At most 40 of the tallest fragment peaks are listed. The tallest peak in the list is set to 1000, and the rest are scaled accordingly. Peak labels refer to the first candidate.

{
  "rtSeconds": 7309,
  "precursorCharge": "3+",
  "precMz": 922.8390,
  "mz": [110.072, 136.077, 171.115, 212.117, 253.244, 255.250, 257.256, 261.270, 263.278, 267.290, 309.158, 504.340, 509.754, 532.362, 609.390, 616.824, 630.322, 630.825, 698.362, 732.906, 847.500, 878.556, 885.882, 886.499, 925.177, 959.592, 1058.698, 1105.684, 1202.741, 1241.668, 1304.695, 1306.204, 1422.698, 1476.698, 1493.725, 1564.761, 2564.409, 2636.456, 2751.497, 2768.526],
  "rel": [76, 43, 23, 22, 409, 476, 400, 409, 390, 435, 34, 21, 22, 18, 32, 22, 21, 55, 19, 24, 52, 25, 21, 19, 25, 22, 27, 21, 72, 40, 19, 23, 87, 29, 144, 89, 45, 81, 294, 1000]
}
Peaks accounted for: 609.39: y3, 878.56: y6, 1105.68: y9, 1202.74: y10, 509.75: b6^2+, 630.32: b8^2+, 1422.70: b9, 1493.73: b10, 1564.76: b11, 1476.70: b10-NH3, 110.07: immonium H, 136.08: immonium Y
First choice: (tmtpro)-FAEHNDLQYAAPGGLIGVGTK(tmtpro)
P(correct): 90%
Runners-up: none
Elemental formula: C113[13C]14H198N28[15N]4O36; Calculated monoisotopic mass: 2765.4998 Da; Share of listed intensity explained: 13%; Backbone bonds with an ion: 8 of 20; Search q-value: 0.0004; From protein: protein-synthesizing GTPase (Eif2s3, G3HQ45); Taxon: Cricetulus griseus; Neutral mass: 2765.495 Da; Specificity: one end was not made by the enzyme; Residues whose order the peaks leave open: F1-D6, L7-Q8, G13-L15, I16-V18, G19-K21

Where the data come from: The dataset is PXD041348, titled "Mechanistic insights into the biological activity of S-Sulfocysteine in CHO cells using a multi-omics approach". The analysed material came from Cricetulus griseus. Sample conditions: run type: fraction series; strain: CHO-K1 GS; material: cells; extract: tryptic peptides, high pH reversed-phase fraction; fraction: fraction 4. Protein cleavage by trypsin. Tandem mass spectra were obtained on timsTOF Pro.